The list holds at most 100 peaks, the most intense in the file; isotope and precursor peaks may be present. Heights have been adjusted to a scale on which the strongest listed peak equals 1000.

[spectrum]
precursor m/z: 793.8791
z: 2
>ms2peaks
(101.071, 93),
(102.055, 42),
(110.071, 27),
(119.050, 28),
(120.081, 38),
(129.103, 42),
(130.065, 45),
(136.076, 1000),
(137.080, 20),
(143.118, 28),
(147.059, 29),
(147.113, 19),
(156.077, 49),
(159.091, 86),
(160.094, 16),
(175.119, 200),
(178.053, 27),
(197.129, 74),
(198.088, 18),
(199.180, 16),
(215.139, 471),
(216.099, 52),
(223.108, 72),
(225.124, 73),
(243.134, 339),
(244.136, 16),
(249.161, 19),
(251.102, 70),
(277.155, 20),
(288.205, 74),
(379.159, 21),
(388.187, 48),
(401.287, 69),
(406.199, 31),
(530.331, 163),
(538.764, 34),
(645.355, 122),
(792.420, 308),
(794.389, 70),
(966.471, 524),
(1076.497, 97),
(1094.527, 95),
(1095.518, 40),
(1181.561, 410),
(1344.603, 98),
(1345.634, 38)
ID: ELYSQC(pam)FDELIR
Probability: 75%
Competing matches: none found
Measured neutral mass: 1585.744 Da
Fragment ions:
175.119,y(1)
288.205,y(2)
401.287,y(3)
530.331,y(4)
645.355,y(5)
966.471,y(7)
1094.527,y(8)
1181.561,y(9)
243.134,b(2)
406.199,b(3)
538.764,y(8)-18(2+)
225.124,b(2)-18
388.187,b(3)-18
102.055,a(1)
215.139,a(2)
198.088,internal-SQ-18
216.099,internal-SQ
223.108,internal-YS-28
249.161,internal-LY-28
251.102,internal-YS
277.155,internal-LY
379.159,internal-YSQ
101.071,Q immonium
120.081,F immonium
136.076,Y immonium
137.080,Y immonium 13C
244.136,b(2) 13C

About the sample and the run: Source species: Homo sapiens. Sample conditions: material: sperm; treatment: anti-DNALI1 immunoprecipitation; extract: immunoprecipitate, in-gel digest. Protease for the digest: trypsin. Instrument = Orbitrap Fusion. Multiply charged fragments may be listed at their singly charged m/z, since the data were charge-deconvoluted.